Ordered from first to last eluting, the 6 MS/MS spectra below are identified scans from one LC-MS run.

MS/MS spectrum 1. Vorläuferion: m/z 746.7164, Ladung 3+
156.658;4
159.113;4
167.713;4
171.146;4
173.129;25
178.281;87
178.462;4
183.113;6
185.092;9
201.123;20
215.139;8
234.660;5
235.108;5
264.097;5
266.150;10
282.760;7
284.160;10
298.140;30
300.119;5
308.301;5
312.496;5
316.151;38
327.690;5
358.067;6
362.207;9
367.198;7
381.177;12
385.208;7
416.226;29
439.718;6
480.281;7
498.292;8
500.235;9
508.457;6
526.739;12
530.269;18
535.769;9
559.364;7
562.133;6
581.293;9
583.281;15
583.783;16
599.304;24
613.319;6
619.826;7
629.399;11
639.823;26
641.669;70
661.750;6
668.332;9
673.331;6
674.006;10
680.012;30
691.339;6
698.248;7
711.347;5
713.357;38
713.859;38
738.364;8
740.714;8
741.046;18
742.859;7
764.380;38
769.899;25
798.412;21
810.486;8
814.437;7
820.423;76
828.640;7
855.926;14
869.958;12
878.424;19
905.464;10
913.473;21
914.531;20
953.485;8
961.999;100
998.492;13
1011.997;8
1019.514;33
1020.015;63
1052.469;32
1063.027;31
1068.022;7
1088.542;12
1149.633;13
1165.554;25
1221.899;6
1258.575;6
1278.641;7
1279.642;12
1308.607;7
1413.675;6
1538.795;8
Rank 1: LSDPSVTLFILC[+71.0371]NPHNPSGR (fairly confident)
Peak labels:
* 173.129 = a2
* 183.113 = b2-H2O
* 185.092 = internal PS
* 201.123 = b2
* 215.139 = internal TL
* 266.150 = internal PSV-H2O
* 284.160 = internal PSV
* 298.140 = b3-H2O
* 300.119 = internal SDP
* 316.151 = b3
* 362.207 = internal TLF
* 385.208 = internal PSVT
* 416.226 = y4
* 439.718 = y8 2+
* 498.292 = internal PSVTL
* 500.235 = b5
* 526.739 = y9 2+
* 530.269 = y5
* 581.293 = b6-H2O
* 583.281 = y10 2+
* 583.783 = y10 2+ iso1
* 599.304 = b6
* 639.823 = y11 2+
* 641.669 = y17 3+
* 680.012 = y18 3+
* 713.357 = y12 2+
* 713.859 = y12 2+ iso1
* 740.714 = p-H2O 3+
* 741.046 = p-NH3 3+
* 764.380 = y7
* 769.899 = y13 2+
* 820.423 = y14 2+
* 869.958 = y15 2+
* 878.424 = y8
* 913.473 = y16 2+
* 953.485 = y17-NH3 2+
* 961.999 = y17 2+
* 1019.514 = y18 2+
* 1020.015 = y18 2+ iso1
* 1052.469 = y9
* 1063.027 = y19 2+
* 1165.554 = y10
* 1278.641 = y11
* 1538.795 = y13

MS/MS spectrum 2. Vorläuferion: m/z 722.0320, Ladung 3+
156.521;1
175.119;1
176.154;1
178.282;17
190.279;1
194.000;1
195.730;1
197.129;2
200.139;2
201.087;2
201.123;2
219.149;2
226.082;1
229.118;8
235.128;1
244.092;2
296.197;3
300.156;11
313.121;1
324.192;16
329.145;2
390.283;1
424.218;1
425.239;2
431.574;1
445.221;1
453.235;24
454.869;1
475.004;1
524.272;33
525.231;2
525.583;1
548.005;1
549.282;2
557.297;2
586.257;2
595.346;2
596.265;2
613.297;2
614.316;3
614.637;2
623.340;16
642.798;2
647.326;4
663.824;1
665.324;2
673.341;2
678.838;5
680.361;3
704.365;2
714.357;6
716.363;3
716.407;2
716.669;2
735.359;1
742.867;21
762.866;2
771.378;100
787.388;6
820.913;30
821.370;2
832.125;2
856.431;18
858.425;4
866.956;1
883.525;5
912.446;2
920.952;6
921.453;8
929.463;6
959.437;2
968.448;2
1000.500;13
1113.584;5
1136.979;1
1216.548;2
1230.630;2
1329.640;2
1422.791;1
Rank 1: [-17.0265]-QIVEAVGGAENIAAATHC[+71.0371]VTR (fairly confident)
Peak labels:
* 175.119 = y1
* 197.129 = a2
* 201.087 = internal EA
* 201.123 = internal VT
* 226.082 = internal EN-H2O
* 229.118 = internal VE
* 244.092 = internal EN
* 296.197 = a3
* 300.156 = internal VEA
* 324.192 = b3
* 425.239 = a4
* 453.235 = b4
* 524.272 = b5
* 549.282 = y4
* 557.297 = y10 2+
* 595.346 = a6
* 614.316 = y11 2+
* 623.340 = b6
* 647.326 = y19 3+
* 678.838 = y12 2+
* 680.361 = b7
* 714.357 = y13 2+
* 716.363 = p-NH3 3+
* 742.867 = y14 2+
* 762.866 = y15-NH3 2+
* 771.378 = y15 2+
* 787.388 = y6
* 820.913 = y16 2+
* 856.431 = y17 2+
* 858.425 = y7
* 920.952 = y18 2+
* 921.453 = y18 2+ iso1
* 929.463 = y8
* 1000.500 = y9
* 1113.584 = y10

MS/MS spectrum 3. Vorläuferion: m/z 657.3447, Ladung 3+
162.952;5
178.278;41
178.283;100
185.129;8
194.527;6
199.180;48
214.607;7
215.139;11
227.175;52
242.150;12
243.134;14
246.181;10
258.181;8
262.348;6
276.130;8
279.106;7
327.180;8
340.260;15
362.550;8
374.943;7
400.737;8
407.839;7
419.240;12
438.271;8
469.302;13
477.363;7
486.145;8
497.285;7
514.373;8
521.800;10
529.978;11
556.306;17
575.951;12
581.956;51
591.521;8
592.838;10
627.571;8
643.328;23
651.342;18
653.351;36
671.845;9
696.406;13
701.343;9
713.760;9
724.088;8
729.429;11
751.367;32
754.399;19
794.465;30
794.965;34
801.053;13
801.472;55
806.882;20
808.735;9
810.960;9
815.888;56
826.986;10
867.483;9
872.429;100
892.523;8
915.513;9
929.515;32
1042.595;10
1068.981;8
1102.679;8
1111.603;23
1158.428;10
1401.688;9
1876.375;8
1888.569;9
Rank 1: LLIETDC[+71.0371]PFLTPHPFR (fairly confident)
Peak labels:
* 199.180 = a2
* 215.139 = internal LT
* 227.175 = b2
* 243.134 = internal IE
* 327.180 = y5 2+
* 340.260 = b3
* 419.240 = y3
* 469.302 = b4
* 581.956 = y14 3+
* 643.328 = y10 2+
* 651.342 = p-H2O 3+
* 653.351 = y5
* 751.367 = y12 2+
* 754.399 = y6
* 806.882 = y13-H2O 2+
* 815.888 = y13 2+
* 867.483 = y7
* 872.429 = y14 2+
* 1111.603 = y9

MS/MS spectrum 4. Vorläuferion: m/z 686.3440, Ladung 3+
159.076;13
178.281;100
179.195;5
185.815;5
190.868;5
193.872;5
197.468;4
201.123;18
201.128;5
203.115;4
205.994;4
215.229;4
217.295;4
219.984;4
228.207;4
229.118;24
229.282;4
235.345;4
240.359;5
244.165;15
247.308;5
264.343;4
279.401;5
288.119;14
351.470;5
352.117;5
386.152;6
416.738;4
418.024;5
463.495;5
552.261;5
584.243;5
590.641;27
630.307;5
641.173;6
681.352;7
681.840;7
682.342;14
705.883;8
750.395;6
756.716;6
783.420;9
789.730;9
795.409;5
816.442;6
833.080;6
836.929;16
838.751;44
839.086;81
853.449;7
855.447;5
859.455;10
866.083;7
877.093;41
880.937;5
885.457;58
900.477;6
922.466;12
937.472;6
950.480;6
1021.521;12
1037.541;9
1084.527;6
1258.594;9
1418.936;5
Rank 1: TGEPFDNRVSVGIMYMIK (fairly confident)
Peak labels:
* 159.076 = b2
* 288.119 = b3
* 552.261 = b10 2+
* 590.641 = y15 3+
* 630.307 = b12 2+
* 705.883 = y12 2+
* 836.929 = y14 2+
* 855.447 = y7
* 885.457 = y15 2+

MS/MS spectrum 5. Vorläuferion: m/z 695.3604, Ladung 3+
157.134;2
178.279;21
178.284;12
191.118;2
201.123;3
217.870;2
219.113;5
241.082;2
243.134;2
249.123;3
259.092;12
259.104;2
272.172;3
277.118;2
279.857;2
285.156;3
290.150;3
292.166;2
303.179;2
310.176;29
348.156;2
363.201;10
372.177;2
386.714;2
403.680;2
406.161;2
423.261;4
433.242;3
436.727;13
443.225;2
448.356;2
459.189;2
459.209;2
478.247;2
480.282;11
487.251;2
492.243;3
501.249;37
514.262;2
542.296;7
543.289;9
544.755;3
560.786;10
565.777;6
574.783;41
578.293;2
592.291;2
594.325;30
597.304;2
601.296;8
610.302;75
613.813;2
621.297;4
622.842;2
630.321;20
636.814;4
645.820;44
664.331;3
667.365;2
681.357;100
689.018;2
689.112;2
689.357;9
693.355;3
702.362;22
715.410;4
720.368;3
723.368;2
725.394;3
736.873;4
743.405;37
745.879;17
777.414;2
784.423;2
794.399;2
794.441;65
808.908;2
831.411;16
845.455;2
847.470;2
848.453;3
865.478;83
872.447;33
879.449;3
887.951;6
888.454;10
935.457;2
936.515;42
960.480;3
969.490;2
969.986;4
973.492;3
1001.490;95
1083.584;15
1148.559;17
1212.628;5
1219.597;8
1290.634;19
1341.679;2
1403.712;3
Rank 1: RGESLSIEEFAALSNGLYK (confident)
Peak labels:
* 191.118 = internal FA-CO
* 201.123 = internal SL
* 219.113 = internal FA
* 241.082 = internal EE-H2O
* 243.134 = internal IE
* 249.123 = internal EF-CO
* 259.092 = internal EE
* 259.104 = internal SNG
* 277.118 = internal EF
* 285.156 = internal NGL
* 290.150 = internal FAA
* 292.166 = y2-H2O
* 310.176 = y2
* 348.156 = internal EFA
* 363.201 = b7-H2O 2+
* 372.177 = internal IEE
* 406.161 = internal EEF
* 423.261 = y3
* 433.242 = y8 2+
* 436.727 = b8 2+
* 459.209 = internal SIEE
* 480.282 = y4
* 492.243 = b9-H2O 2+
* 501.249 = b9 2+
* 542.296 = y10 2+
* 543.289 = b5
* 565.777 = b10-H2O 2+
* 574.783 = b10 2+
* 594.325 = y5
* 601.296 = b11-H2O 2+
* 610.302 = b11 2+
* 630.321 = b6
* 636.814 = b12-H2O 2+
* 645.820 = b12 2+
* 664.331 = y6-NH3
* 681.357 = y6
* 689.357 = p-H2O 3+
* 693.355 = b13-H2O 2+
* 702.362 = b13 2+
* 715.410 = a7
* 725.394 = b7-H2O
* 736.873 = b14-H2O 2+
* 743.405 = b7
* 745.879 = b14 2+
* 777.414 = y7-NH3
* 794.441 = y7
* 831.411 = b16 2+
* 847.470 = y8-H2O
* 848.453 = y8-NH3
* 865.478 = y8
* 872.447 = b8
* 887.951 = b17 2+
* 888.454 = b17 2+ iso1
* 936.515 = y9
* 960.480 = b18-H2O 2+
* 969.490 = b18 2+
* 969.986 = b18 2+ iso1
* 973.492 = a9
* 1001.490 = b9
* 1083.584 = y10
* 1148.559 = b10
* 1212.628 = y11
* 1219.597 = b11
* 1290.634 = b12
* 1341.679 = y12
* 1403.712 = b13

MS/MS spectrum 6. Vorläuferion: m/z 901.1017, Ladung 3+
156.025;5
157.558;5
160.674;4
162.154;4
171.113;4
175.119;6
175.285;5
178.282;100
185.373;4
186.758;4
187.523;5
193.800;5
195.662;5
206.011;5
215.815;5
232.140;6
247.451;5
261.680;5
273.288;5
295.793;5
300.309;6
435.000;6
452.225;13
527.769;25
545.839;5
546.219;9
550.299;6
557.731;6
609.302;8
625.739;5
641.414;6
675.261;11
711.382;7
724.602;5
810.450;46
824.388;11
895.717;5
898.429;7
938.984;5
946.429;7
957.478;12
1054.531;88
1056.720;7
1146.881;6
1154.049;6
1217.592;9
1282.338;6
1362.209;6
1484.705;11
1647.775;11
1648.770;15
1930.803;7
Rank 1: FIAHELVPFADDEYPTYQIGYGR (fairly confident)
Peak labels:
* 171.113 = internal IG
* 175.119 = y1
* 232.140 = y2
* 452.225 = y4
* 527.769 = y9 2+
* 546.219 = internal PFADD
* 609.302 = y10 2+
* 675.261 = internal PFADDE
* 711.382 = b6
* 810.450 = b7
* 824.388 = b14 2+
* 946.429 = y16 2+
* 957.478 = y8
* 1054.531 = y9
* 1154.049 = b20 2+
* 1217.592 = y10
* 1484.705 = b13
* 1647.775 = b14
* 1648.770 = b14 iso1

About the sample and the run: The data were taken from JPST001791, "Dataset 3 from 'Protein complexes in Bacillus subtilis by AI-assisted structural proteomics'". Biological source: Bacillus subtilis subsp. subtilis str. 168. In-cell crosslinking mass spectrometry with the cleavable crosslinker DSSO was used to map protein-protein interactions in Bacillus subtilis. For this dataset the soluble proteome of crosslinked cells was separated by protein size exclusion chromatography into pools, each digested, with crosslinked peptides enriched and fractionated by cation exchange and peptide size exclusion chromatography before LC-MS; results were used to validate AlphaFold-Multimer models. Cells crosslinked in suspension with DSSO, lysed; soluble proteome fractionated by protein SEC into pools; tryptic digestion; crosslinked peptides enriched by SCX and separated by peptide SEC; Orbitrap Fusion Lumos or Q Exactive HF LC-MS/MS. The sample: strain: 168; material: cells, soluble proteome; treatment: in-cell crosslinking with DSSO; extract: crosslinked peptides enriched by cation exchange and size exclusion chromatography. Protein cleavage by trypsin. MS/MS acquired on Orbitrap Fusion Lumos.